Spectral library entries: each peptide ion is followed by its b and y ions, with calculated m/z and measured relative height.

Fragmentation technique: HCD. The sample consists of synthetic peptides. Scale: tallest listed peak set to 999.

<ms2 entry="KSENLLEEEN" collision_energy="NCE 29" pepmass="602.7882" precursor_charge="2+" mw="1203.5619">
<mz>133.0608 216.1343 262.1034 343.1976 345.1768 391.1460 407.7189 459.2198 472.2402 520.1885 572.3038 633.2726 685.3879 746.3567 814.4305 943.4731 1072.5157</mz>
<intensity>999 10 190 30 40 80 30 50 30 70 270 60 430 20 430 400 410</intensity>
<annotation>"y1" "b2" "y2" "b6^2" "b3" "y3" "b7^2" "b4" "b8^2" "y4" "b5" "y5" "b6" "y6" "b7" "b8" "b9"</annotation>
</ms2>

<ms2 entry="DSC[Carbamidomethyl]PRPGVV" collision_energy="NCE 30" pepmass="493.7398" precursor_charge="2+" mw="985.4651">
<mz>118.0863 203.0663 217.1547 312.6950 363.0969 371.2289 392.7104 435.2003 527.3300 616.2508 624.3828 770.3250 784.4134 869.3934</mz>
<intensity>160 70 20 20 50 50 110 10 20 40 999 60 140 100</intensity>
<annotation>"y1" "b2" "y2" "y6^2" "b3" "y4" "y7^2" "b8^2" "y5" "b5" "y6" "b7" "y7" "b8"</annotation>
</ms2>

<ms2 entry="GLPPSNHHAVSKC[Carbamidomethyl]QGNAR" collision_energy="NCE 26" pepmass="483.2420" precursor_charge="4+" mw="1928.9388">
<mz>171.1128 353.1585 409.8719 417.2205 420.7092 460.7220 505.2491 510.2562 522.5832 545.2791 545.7747 554.9341 587.2850 614.3042 705.3097 783.3712 831.8975 920.4366</mz>
<intensity>60 10 80 30 20 30 10 50 30 20 90 460 999 20 30 10 30 20</intensity>
<annotation>"b2" "y6^2" "y11^3" "y4" "b8^2" "y8^2" "b14^3" "y9^2" "y14^3" "y5" "y10^2" "y15^3" "y16^3" "y11^2" "y6" "y14^2" "y15^2" "y8"</annotation>
</ms2>